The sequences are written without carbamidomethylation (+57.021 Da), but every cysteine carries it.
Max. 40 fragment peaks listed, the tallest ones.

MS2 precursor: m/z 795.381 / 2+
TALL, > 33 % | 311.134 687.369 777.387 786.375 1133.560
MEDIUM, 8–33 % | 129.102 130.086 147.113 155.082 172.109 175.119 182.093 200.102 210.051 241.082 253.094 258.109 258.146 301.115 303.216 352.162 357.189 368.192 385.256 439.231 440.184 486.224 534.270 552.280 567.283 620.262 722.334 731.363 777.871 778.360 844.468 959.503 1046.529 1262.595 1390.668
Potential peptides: {"QAQESSDANLNERK": "confident"}
Modified residues: none
Chemical formula: C62H104N22O27
Theoretical neutral mass: 1588.7441 Da
Share of listed intensity explained: 48%
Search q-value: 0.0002
Identified fragments:
786.375 prec-H2O++
1133.560 y10+
311.134 b3-NH3+
147.113 y1+
129.102 y1-H2O+
844.468 y7+
1262.595 y11+
1046.529 y9+
200.102 b2+
182.093 b2-H2O+
301.115 int. DAN
731.363 y13++
440.184 b4-NH3+
258.109 int. QE
1390.668 y12+
172.109 a2+
130.086 y1-NH3+
959.503 y8+
567.283 y10++
303.216 y2+
722.334 b13++

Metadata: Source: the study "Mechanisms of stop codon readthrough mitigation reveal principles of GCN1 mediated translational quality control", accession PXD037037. Species in the dataset: Caenorhabditis elegans and Homo sapiens. Digestion protease: trypsin. Precursors were fragmented using HCD; instrument: Q Exactive HF.